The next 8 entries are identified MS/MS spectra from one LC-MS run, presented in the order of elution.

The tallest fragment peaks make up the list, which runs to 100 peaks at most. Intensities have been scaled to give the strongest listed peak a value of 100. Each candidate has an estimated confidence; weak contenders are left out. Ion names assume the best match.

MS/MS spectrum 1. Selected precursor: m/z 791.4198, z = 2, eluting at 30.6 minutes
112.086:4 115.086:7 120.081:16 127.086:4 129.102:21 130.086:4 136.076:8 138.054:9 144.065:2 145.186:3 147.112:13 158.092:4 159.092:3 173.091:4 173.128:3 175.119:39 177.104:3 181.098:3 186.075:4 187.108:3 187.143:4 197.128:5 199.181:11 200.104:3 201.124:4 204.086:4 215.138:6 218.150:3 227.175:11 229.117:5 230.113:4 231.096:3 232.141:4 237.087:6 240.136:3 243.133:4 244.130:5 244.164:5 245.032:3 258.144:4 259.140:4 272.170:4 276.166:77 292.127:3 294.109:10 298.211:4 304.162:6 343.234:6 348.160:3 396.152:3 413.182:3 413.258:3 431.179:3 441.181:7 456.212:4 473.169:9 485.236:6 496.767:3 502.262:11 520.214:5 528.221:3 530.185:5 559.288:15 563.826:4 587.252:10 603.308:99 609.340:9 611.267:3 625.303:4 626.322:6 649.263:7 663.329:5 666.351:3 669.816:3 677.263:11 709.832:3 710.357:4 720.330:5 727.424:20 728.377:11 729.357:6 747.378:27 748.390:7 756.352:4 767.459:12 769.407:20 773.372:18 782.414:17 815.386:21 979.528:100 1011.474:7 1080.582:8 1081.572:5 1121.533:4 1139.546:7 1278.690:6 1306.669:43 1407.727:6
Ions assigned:
ion	m/z
imm R-NH3	112.086
y1-NH3	158.092
y1	175.119
a2	199.181
AQ internal	200.104
b2	227.175
ET internal	231.096
y2-NH3	259.140
y2	276.166
b3	298.211
y4-NH3	485.236
y4	502.262
y5	603.308
y12-NH3(2+)	669.816
b7	767.459
precursor-H2O(2+)	782.414
y7	815.386
b9	979.528
y9-NH3	1011.474
b10	1080.582
y10-NH3	1139.546
b12	1306.669
b13	1407.727
Call: ILAQQGRPDTPETR, probability 98%
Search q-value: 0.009
Measured neutral mass: 1580.825 Da

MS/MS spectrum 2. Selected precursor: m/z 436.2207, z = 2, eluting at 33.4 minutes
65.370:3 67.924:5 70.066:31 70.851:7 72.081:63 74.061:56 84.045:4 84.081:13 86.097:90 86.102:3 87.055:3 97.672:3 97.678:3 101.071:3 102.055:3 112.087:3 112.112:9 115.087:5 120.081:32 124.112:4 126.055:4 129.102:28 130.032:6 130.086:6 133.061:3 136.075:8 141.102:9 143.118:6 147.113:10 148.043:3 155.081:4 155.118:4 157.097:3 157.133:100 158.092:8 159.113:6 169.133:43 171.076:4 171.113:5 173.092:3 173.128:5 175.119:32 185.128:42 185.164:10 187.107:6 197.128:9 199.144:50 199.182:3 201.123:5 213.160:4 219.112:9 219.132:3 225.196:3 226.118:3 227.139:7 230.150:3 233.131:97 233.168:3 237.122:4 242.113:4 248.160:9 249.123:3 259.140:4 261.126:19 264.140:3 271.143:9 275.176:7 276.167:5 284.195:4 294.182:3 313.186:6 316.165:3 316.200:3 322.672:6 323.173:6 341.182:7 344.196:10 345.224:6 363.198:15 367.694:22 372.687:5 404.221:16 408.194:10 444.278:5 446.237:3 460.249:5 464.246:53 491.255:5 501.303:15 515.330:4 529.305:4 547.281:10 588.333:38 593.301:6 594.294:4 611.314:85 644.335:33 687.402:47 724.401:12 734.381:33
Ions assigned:
ion	m/z
imm T	74.061
imm L/I	86.097
imm R-NH3	112.087
imm F	120.081
y1-NH3	158.092
y1	175.119
b2-CH4SO	197.128
a2	233.131
y2-NH3	259.140
b2	261.126
y2	276.167
b3-CH4SO	344.196
y3	363.198
precursor-CH4SO(2+)	404.221
b3	408.194
y4-H2O	446.237
y4	464.246
y5-H2O	593.301
y5	611.314
y6	724.401
Call: M(ox)LFTSTR, probability 99%
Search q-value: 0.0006
Measured neutral mass: 870.427 Da

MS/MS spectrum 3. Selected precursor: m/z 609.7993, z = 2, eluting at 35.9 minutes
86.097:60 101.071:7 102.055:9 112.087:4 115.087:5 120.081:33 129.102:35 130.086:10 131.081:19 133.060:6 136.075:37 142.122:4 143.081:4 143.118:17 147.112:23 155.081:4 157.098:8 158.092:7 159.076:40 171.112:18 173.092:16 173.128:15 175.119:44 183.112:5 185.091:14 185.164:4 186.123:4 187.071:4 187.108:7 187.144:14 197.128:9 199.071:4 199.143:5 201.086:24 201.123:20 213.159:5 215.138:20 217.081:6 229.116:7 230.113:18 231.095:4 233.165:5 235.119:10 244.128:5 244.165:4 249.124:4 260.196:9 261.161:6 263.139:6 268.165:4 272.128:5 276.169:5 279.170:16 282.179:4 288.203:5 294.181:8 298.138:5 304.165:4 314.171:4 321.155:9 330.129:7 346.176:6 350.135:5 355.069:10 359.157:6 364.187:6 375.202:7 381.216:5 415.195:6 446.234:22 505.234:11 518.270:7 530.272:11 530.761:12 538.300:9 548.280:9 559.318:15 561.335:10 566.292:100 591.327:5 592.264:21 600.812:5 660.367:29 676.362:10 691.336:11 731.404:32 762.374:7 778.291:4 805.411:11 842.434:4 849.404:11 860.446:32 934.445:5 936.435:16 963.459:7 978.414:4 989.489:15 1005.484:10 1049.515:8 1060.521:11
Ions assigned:
ion	m/z
imm L/I	86.097
imm E	102.055
imm R-NH3	112.087
a2	131.081
y1-NH3	158.092
b2	159.076
y1	175.119
b3	230.113
y2	304.165
AEE internal	330.129
b4	359.157
y3	375.202
y4	446.234
y10(2+)	530.761
y5	559.318
y6	660.367
y7	731.404
y8-H2O	842.434
y8	860.446
y9	989.489
y10	1060.521
Call: SAAEEATLAAER, probability 99%
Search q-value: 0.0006
Measured neutral mass: 1217.584 Da

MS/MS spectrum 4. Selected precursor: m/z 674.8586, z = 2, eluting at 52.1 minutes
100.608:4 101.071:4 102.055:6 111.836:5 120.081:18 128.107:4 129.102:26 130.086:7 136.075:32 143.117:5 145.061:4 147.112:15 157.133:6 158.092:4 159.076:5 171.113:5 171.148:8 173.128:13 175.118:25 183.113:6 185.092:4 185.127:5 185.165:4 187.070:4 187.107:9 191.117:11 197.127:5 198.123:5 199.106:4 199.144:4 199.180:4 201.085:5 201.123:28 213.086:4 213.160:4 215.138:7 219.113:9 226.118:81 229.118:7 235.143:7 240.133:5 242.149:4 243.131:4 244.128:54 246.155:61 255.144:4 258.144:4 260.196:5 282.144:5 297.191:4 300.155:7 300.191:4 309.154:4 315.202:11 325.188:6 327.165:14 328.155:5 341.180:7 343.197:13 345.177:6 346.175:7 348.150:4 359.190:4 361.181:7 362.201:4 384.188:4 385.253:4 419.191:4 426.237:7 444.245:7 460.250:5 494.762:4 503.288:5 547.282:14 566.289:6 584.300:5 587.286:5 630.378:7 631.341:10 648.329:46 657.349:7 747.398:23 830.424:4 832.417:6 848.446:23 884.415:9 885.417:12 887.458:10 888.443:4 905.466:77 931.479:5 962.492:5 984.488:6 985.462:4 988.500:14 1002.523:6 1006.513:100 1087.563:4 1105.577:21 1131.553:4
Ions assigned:
ion	m/z
b2	145.061
y1-NH3	158.092
TG internal	159.076
VV-CO internal	171.148
VT-CO internal	173.128
y1	175.118
VT-H2O internal	183.113
DA internal	187.070
SV internal	187.107
VV internal	199.144
VT internal	201.123
b3-H2O	226.118
VTG-H2O internal	240.133
b3	244.128
y2	246.155
VTG internal	258.144
VVT internal	300.191
a4	315.202
b4-H2O	325.188
b4	343.197
VTGT internal	359.190
y3	361.181
b5-H2O	426.237
b5	444.245
y4	460.250
y5	547.282
b7-H2O	584.300
y6	648.329
y7	747.398
y8	848.446
y9-H2O	887.458
y9-NH3	888.443
y9	905.466
y10-H2O	988.500
y10	1006.513
y11-H2O	1087.563
y11	1105.577
Call: GSVVTGTVTSVDAR, probability 99%
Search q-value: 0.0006
Measured neutral mass: 1347.703 Da

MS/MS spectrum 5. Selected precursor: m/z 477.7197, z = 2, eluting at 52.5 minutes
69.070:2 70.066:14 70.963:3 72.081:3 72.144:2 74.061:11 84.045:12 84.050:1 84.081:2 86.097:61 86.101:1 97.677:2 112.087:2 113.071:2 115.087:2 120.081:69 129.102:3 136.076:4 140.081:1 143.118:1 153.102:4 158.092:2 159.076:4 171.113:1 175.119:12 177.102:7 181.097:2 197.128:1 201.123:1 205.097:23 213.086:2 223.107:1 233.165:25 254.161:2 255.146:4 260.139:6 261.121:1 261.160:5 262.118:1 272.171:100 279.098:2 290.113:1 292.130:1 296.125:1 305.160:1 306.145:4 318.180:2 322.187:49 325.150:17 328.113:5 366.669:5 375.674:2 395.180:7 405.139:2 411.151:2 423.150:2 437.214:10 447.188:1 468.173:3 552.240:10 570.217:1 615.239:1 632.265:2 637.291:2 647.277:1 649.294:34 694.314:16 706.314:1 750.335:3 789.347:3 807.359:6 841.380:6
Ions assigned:
ion	m/z
imm P	70.066
imm T	74.061
imm R-NH3	112.087
imm F	120.081
y1-NH3	158.092
GT internal	159.076
y1	175.119
a2	177.102
b2	205.097
PD internal	213.086
y2-NH3	305.160
b3	306.145
y2	322.187
y5(2+)	325.150
PDD internal	328.113
y6-H2O(2+)	366.669
y6(2+)	375.674
y7-H2O(2+)	395.180
y3	437.214
y4	552.240
b6-H2O	615.239
y5-NH3	632.265
y5	649.294
y6	750.335
y7-H2O	789.347
y7	807.359
Call: FGTPDDFR, probability 99%
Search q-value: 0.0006
Measured neutral mass: 953.425 Da

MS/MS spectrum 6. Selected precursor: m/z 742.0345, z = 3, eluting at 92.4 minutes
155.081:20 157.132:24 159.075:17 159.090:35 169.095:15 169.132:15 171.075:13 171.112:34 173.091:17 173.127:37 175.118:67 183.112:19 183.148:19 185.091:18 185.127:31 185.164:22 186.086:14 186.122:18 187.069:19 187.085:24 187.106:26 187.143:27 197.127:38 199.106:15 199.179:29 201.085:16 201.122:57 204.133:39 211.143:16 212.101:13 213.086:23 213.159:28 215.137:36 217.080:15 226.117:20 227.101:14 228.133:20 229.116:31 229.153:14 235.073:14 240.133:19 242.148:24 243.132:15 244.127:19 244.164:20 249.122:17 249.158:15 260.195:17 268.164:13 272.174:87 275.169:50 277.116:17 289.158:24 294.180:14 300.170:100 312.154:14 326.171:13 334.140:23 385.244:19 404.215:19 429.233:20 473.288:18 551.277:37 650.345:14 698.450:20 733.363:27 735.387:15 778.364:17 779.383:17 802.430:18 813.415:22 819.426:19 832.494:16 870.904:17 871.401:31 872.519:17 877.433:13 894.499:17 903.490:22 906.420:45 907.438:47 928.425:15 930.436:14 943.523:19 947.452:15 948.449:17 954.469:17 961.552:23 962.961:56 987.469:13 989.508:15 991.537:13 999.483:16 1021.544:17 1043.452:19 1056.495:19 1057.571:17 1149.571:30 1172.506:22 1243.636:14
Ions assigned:
ion	m/z
imm W	159.090
y2-H2O	186.122
y2-NH3	187.106
y2	204.133
IAG internal	242.148
a2	272.174
y3	275.169
b2	300.170
y4	404.215
y5	551.277
y6	650.345
y14(2+)	778.364
y7	813.415
y16(2+)	870.904
y16(2+) iso1	871.401
y17(2+)	906.420
y8	928.425
y18(2+)	962.961
y9	1043.452
y10	1172.506
Call: IWIAGQGPTKEDDYVFEAGK, probability 99%
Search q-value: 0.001
Measured neutral mass: 2223.082 Da

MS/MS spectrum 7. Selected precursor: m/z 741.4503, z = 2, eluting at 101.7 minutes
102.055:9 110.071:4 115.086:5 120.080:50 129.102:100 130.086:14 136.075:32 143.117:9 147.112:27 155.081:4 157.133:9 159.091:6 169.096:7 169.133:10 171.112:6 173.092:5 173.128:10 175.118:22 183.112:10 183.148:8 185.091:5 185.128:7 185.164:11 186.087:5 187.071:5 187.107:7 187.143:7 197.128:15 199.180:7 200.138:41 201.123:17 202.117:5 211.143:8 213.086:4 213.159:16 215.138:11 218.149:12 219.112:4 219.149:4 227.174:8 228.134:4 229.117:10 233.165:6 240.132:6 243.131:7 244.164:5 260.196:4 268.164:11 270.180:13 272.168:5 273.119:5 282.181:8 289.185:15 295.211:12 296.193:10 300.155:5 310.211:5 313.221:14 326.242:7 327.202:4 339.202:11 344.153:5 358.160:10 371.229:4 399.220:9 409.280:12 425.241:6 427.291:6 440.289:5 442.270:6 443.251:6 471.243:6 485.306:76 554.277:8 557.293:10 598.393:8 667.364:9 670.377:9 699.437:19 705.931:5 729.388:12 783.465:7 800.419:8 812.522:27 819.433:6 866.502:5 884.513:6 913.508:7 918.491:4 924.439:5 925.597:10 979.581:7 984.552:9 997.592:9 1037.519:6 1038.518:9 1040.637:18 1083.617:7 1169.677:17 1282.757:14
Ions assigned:
ion	m/z
imm E	102.055
y1-H2O	129.102
y1-NH3	130.086
y1	147.112
b2-NH3	183.112
b2	200.138
y2-NH3	201.123
y2	218.149
PVA internal	268.164
y3	289.185
b3-H2O	295.211
b3-NH3	296.193
IPV internal	310.211
b3	313.221
PVAA internal	339.202
LED internal	358.160
y4-NH3	371.229
b4-NH3	425.241
b4	442.270
DILT internal	443.251
LEDI internal	471.243
y5	485.306
b5	557.293
y6	598.393
b6	670.377
y7	699.437
y13(2+)	705.931
b7	783.465
y8	812.522
b8-H2O	866.502
b8	884.513
y9	925.597
b9-H2O	979.581
b9	997.592
y10	1040.637
y11	1169.677
y12	1282.757
Call: AKLEDILTIPVAAK, probability 99%
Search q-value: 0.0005
Measured neutral mass: 1480.886 Da

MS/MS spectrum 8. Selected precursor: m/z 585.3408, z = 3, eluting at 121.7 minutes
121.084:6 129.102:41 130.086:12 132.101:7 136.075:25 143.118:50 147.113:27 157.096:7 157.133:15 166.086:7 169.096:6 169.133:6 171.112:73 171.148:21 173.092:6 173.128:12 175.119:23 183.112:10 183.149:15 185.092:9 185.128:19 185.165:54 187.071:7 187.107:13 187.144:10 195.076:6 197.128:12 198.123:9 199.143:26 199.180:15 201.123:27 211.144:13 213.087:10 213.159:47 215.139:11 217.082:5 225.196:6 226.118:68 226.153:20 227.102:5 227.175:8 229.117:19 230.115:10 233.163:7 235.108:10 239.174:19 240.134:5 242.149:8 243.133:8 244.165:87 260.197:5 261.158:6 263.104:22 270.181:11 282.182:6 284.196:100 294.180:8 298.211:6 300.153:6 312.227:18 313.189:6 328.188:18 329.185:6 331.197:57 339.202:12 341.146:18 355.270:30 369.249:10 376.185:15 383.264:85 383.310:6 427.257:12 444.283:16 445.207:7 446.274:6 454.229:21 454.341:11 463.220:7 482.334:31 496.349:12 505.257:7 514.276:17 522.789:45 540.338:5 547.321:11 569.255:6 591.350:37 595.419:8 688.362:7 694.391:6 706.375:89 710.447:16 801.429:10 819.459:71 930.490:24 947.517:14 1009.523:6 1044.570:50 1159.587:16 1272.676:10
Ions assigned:
ion	m/z
y1-H2O	129.102
y1-NH3	130.086
a2	143.118
y1	147.113
y3-H2O(2+)	157.096
AL-CO internal	157.133
b2	171.112
VV-CO internal	171.148
LS-CO internal	173.128
LS-H2O internal	183.112
SP internal	185.092
AL internal	185.128
LV-CO internal	185.165
PQ-CO internal	198.123
VV internal	199.143
LS internal	201.123
DP internal	213.087
LV internal	213.159
PQ internal	226.118
y2-H2O	226.153
ID internal	229.117
FL-CO internal	233.163
DF-CO internal	235.108
QI internal	242.149
y2	244.165
FL internal	261.158
DF internal	263.104
b3	284.196
LVV internal	312.227
y3-H2O	313.189
VID internal	328.188
y3	331.197
PQI internal	339.202
DPQ internal	341.146
a4	355.270
IDF internal	376.185
b4	383.264
y4-NH3	427.257
y4	444.283
IDPQ internal	454.229
a5	454.341
DFLS internal	463.220
b5	482.334
y9-NH3(2+)	514.276
y9(2+)	522.789
y5	591.350
b6	595.419
y6-H2O	688.362
y6	706.375
b7	710.447
y7	819.459
y8-NH3	930.490
y8	947.517
y9	1044.570
y10	1159.587
y11	1272.676
Call: VALVVIDPQIDFLSPK, probability 99%
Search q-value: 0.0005
Measured neutral mass: 1753.001 Da

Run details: Digestion: trypsin. MS instrument: Q Exactive Plus | fragmentation: HCD.